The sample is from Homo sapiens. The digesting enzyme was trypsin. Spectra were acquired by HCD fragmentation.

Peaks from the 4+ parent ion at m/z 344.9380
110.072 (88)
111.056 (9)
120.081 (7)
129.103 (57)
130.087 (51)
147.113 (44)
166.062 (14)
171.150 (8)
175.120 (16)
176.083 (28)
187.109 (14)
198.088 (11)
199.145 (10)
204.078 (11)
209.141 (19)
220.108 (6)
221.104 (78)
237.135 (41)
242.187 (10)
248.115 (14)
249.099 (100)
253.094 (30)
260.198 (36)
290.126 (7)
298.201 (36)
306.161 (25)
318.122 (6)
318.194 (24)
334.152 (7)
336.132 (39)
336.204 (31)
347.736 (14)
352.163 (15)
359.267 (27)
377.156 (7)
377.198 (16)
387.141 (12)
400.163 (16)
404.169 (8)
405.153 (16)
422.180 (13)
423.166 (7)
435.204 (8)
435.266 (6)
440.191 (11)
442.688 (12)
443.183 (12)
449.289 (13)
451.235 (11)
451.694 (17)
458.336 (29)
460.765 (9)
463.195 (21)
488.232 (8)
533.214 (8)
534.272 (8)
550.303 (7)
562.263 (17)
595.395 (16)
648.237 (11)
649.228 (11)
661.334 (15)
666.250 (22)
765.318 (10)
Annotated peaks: immonium H at 110.072; y1-H2O at 129.103; y1-NH3 at 130.087; y1 at 147.113; int VV-CO at 171.150; int VV at 199.145; int VH-CO at 209.141; int VH at 237.135; y2-H2O at 242.187; b2-H2O at 248.115; b2-NH3 at 249.099; y2 at 260.198; y5++ at 298.201; b3-NH3 at 336.132; int VHV at 336.204; y6++ at 347.736; int DVH at 352.163; y3 at 359.267; b4-H2O at 422.180; b4-NH3 at 423.166; b4 at 440.191; int HVVL at 449.289; int DVHV at 451.235; b8-NH3++ at 451.694; y4 at 458.336; y8-NH3++ at 460.765; y5 at 595.395; b6-NH3 at 666.250; b7-NH3 at 765.318
Likeliest peptide: QHSSQDVHVVLK - very strong, 99%
PTMs: none; Formula: C59H97N19O19; Precursor error: +1.5 ppm; Explained intensity: 61%; Bonds covered: 7 of 11; Order taken from the database: Q1-S4, Q5-D6